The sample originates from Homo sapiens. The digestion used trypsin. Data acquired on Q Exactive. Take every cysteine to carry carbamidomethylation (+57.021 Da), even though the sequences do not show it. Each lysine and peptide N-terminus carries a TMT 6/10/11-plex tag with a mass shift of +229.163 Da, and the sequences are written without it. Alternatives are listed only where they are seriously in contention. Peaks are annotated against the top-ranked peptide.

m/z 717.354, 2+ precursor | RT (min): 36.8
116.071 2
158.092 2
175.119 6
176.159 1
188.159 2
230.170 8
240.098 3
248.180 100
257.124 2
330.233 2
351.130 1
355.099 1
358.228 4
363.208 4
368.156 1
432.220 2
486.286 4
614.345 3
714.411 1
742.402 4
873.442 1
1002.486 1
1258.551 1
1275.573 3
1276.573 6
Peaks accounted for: y1 at 175.119; y3 at 432.220; b1 at 358.228; b2 at 486.286; b3 at 614.345; b4 at 742.402; b5 at 873.442; b6 at 1002.486; y1-NH3 at 158.092; a1 at 330.233; a4 at 714.411; whole tag at 230.170
Candidates, best first:
#1 QQQQMEQER | 99%
Elemental formula: C54[13C]4H97N18[15N]O21S
Measured neutral mass: 1432.693 Da